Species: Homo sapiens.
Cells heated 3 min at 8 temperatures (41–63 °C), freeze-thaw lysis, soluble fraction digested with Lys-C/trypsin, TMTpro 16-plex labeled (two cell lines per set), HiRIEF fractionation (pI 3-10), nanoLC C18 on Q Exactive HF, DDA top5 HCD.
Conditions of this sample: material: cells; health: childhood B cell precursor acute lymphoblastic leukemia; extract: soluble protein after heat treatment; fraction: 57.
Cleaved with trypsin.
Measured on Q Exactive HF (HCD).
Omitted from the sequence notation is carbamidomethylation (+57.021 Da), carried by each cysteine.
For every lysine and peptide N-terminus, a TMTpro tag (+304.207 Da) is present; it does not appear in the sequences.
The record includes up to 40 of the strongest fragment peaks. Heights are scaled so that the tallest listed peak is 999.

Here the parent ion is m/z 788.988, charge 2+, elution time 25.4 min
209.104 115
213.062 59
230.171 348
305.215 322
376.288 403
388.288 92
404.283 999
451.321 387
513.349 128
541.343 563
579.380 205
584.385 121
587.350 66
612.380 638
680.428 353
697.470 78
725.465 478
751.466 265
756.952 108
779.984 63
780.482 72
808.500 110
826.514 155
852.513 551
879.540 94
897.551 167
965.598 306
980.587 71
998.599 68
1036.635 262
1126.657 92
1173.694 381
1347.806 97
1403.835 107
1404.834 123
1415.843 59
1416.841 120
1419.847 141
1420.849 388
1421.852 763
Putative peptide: VHAITATQK
Estimated confidence: 99%
Calculated monoisotopic mass: 1575.9594 Da | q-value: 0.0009 | From protein: Glyceraldehyde-3-phosphate dehydrogenase (GAPDH, P04406) | Taxon: Homo sapiens | Order not shown by the fragments: none
Identified fragments: 404.283 -> b1; 612.380 -> b3; 541.343 -> b2; 852.513 -> y5; 725.465 -> b4; 376.288 -> a1; 451.321 -> y1; 1173.694 -> y8; 680.428 -> y3; 305.215 -> cleaved tag; 965.598 -> y6; 751.466 -> y4; 1036.635 -> y7; 579.380 -> y2; 897.551 -> b6; 826.514 -> b5; 513.349 -> a2; 584.385 -> a3; 209.104 -> int. HA; 808.500 -> b5-H2O; 879.540 -> b6-H2O; 1126.657 -> b8; 697.470 -> a4; 780.482 -> precursor-NH3 2+; 980.587 -> b7-H2O; 998.599 -> b7; 587.350 -> y8 2+; 779.984 -> precursor-H2O 2+